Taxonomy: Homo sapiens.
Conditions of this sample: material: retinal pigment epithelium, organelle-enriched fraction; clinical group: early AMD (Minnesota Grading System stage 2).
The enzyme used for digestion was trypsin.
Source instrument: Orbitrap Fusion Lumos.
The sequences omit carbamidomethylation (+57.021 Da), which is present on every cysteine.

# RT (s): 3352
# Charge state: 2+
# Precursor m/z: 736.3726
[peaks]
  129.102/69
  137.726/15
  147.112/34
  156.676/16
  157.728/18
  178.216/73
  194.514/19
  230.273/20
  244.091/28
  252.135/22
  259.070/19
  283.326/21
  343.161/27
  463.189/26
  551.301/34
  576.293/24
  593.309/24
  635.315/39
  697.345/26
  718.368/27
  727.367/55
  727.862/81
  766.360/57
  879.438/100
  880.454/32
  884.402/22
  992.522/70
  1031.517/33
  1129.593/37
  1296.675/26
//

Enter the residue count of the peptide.
Residues: 12.

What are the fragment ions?
y1-H2O	129.102
y1	147.112
b2	244.091
b3	343.161
b4-NH3	463.189
b5	593.309
y5	635.315
parent-H2O++	727.367
parent-NH3++	727.862
y6	766.360
y7	879.438
y8	992.522
y9	1129.593

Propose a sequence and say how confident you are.
QDVHLLMTNCIK (99%)

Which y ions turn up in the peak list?
y1, y5, y6, y7, y8 and y9.

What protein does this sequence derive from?
AP-1 complex subunit gamma-1 (AP1G1, O43747), residues 97 to 108.